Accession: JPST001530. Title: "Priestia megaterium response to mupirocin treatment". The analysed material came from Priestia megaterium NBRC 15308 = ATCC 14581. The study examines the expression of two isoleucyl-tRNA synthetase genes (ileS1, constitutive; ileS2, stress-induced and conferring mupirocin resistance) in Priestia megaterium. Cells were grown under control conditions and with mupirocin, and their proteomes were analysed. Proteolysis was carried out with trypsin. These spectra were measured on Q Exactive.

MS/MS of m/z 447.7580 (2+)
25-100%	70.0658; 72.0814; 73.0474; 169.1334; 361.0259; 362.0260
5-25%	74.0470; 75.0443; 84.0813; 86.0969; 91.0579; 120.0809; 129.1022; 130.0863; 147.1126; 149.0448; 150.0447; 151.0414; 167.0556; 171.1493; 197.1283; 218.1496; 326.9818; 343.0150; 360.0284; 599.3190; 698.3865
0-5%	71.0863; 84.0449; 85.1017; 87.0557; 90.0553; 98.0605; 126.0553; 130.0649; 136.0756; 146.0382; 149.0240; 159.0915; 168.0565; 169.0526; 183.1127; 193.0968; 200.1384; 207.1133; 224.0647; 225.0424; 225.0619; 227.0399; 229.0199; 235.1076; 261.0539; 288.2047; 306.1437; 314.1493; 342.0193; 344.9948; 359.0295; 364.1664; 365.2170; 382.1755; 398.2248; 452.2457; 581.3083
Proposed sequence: VPVFSFAK (0.99)
PTMs: none
Molecular formula: C45H67N9O10
Calculated monoisotopic mass: 893.5011 Da
Cleavages seen: 7 of 7
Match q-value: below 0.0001
Protein's organism: Priestia megaterium
Precursor neutral mass: 893.501 Da
Explained peaks:
ion	m/z
immonium P	70.0658
immonium V	72.0814
immonium K-NH3	84.0813
immonium F	120.0809
y1-H2O	129.1022
y1-NH3	130.0863
y1	147.1126
a2	169.1334
b2	197.1283
y2-H2O	200.1384
FS-CO internal	207.1133
y2	218.1496
FS internal	235.1076
SFA internal	306.1437
FSF-H2O internal	364.1664
y3	365.2170
FSF internal	382.1755
y7 2+	398.2248
y4	452.2457
y5-H2O	581.3083
y5	599.3190
y6	698.3865